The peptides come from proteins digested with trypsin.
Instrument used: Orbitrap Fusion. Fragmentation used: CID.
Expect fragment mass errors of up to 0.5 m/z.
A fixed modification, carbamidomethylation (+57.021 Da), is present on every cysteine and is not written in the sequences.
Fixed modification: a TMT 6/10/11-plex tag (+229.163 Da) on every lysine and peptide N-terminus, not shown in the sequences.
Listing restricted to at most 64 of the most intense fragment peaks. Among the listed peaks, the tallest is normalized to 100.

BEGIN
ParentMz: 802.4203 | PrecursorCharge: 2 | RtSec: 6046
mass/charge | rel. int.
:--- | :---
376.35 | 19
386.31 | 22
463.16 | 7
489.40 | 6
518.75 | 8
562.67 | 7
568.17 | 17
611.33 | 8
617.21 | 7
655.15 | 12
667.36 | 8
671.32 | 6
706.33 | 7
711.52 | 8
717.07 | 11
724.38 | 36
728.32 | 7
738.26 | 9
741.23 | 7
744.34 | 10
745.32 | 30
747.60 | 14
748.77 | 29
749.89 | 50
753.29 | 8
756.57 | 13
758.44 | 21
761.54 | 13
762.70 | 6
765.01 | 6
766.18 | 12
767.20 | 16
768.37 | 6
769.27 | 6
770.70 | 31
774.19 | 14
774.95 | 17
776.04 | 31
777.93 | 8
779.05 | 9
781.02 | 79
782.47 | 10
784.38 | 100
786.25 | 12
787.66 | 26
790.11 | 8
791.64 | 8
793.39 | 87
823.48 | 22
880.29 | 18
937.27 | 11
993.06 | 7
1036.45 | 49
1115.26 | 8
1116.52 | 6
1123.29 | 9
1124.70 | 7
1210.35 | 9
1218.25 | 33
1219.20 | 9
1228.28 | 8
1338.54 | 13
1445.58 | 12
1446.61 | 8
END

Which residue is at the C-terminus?
The residue is serine (S).

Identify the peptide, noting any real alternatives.
GVPGAIVNVSSQCS, very high, 99%

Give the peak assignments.
y5 = 568.17 | y6 = 667.36 | y7 = 781.02 | y8 = 880.29 | y12 = 1218.25 | b2 = 386.31 | b5 = 611.33 | b6 = 724.38 | b7 = 823.48 | b8 = 937.27 | b9 = 1036.45 | b12 = 1338.54 | y4-18 = 463.16 | b6-18 = 706.33 | precursor-18^2+ = 793.39 | y12 isotope = 1219.20

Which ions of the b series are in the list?
b2, b5, b6, b7, b8, b9 and b12.